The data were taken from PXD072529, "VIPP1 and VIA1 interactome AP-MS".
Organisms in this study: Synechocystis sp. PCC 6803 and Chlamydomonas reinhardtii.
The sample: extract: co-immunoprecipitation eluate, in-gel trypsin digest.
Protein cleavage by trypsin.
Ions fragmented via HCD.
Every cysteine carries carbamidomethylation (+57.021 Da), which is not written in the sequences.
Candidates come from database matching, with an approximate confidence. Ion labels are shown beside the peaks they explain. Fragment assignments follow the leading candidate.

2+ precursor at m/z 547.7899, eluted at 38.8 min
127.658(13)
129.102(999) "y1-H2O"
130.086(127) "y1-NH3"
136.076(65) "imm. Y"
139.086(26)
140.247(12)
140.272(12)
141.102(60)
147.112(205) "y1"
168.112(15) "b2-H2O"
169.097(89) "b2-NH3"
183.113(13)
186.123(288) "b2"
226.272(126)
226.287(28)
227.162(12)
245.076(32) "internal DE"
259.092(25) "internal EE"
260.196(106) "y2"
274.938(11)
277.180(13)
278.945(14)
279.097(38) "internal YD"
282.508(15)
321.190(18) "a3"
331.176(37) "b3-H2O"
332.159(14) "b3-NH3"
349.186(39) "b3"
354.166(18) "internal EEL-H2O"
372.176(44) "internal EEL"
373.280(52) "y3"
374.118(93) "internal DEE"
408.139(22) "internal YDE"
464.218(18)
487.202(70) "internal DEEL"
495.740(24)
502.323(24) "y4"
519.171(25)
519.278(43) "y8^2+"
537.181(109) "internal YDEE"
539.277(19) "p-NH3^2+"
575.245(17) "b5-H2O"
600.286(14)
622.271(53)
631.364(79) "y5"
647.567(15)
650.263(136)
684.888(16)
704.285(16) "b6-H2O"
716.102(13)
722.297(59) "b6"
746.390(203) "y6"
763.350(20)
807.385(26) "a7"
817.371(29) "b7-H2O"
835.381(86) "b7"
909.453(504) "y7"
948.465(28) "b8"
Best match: GKYDEELIK [very strong]
Calculated mass: 1093.5655 Da; Matched intensity: 84%; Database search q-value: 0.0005; Species: Chlamydomonas reinhardtii; Residues the ladder does not order: none